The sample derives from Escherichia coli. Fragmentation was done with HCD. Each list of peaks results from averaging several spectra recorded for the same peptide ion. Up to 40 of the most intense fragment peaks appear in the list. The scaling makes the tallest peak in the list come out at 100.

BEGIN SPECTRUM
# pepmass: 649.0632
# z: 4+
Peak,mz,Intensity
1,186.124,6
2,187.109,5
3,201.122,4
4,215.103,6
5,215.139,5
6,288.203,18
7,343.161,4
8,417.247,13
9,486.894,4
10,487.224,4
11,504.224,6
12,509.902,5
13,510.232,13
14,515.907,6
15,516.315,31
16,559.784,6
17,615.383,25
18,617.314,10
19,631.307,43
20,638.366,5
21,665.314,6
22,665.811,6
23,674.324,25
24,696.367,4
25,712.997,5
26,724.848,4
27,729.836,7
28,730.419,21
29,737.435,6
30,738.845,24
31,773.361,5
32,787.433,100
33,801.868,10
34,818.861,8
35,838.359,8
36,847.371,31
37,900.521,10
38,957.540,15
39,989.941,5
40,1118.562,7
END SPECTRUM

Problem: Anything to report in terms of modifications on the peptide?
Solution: Yes - carboxymethylation on K3 and carbamidomethylation on C13.

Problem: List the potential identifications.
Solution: TTK[Carboxymethyl]LHVHDENNEC[Carbamidomethyl]GIGDVVEIR - 0.99

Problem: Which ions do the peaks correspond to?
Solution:
787.433,y7
847.371,b14++
516.315,y4
615.383,y5
674.324,b11++
738.845,b12++
730.419,y6
288.203,y2
957.540,y9
417.247,y3
617.314,b10++
900.521,y8
838.359,b14-H2O++
818.861,b13++
729.836,b12-H2O++
665.811,b11-NH3++
215.103,internal DV
665.314,b11-H2O++
989.941,b17++
187.109,internal DV-CO
343.161,internal GIGD

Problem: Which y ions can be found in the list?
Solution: y2, y3, y4, y5, y6, y7, y8 and y9.

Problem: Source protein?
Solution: Small ribosomal subunit protein uS17 (rpsQ, P0AG63), residues 41 to 62.

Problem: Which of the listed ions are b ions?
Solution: b10, b11, b12, b13, b14 and b17.